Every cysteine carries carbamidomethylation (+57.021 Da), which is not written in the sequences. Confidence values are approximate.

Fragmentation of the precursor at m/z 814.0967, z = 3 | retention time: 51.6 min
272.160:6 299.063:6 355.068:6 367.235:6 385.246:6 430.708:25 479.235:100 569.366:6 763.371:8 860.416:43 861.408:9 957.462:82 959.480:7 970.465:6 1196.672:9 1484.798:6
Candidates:
1. GITILAKPTSVDWTPPGSDESIR 0.90
Mods: none
Formula: C108H174N28O36
Error: +1.5 ppm
Bonds covered: 7 of 22
Precursor neutral mass: 2439.268 Da
Matched peaks: 272.160 is b3, 367.235 is b4-H2O, 385.246 is b4, 430.708 is y8 2+, 479.235 is y9 2+, 569.366 is b6, 763.371 is y7, 860.416 is y8, 957.462 is y9, 1196.672 is b12

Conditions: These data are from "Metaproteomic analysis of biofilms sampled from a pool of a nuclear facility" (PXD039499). Sample details: organism: biofilm bacterial community (Sphingomonas, Caulobacter, Acidovorax); material: biofilm scraped from pool wall; setting: storage pool for radioactive materials in a nuclear facility. Protease used: trypsin. The peptides were measured on Q Exactive HF.